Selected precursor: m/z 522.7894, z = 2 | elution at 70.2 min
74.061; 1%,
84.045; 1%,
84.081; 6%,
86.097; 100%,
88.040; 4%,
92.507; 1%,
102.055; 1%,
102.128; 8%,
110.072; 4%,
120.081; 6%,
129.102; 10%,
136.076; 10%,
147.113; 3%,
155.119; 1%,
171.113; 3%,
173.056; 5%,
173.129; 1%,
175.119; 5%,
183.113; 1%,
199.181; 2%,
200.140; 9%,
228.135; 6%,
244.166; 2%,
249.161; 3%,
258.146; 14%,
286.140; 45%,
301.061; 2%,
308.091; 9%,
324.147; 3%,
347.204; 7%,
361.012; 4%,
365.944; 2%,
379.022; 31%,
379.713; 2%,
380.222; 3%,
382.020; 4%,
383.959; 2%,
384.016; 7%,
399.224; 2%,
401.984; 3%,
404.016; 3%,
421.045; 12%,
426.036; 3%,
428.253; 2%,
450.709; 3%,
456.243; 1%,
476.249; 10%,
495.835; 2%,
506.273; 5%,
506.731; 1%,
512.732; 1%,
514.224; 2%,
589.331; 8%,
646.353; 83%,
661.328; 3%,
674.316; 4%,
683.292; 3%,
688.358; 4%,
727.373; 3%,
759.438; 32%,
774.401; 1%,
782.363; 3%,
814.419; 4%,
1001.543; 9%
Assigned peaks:
y1 175.119
y3 347.204
y4 476.249
y5 589.331
y6 646.353
y7 759.438
y7++ 380.222
b2 173.056
b3 286.140
b4 399.224
b5 456.243
y8-NH3++ 428.253
a1 88.040
a3 258.146
int(GL) 171.113
imm. T 74.061
imm. E-H2O 84.045
imm. L/I 86.097
imm. E 102.055
Peptide: DGLIGLEATR
Assignment confidence: almost certain
Mods: none
Chemical formula: C44H77N13O16
Theoretical neutral mass: 1043.5611 Da
Explained intensity: 61%
Protein match: Peroxinectin, putative (IscW_ISCW007552, B7PUM7)
Residues: 189-198
Neutral mass: 1043.564 Da
Order taken from the database: D1-G2, A8-T9

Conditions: Conditions of this sample: organism: Ixodes scapularis; material: saliva. Enzymatic digestion was performed using trypsin. Instrument = Q Exactive.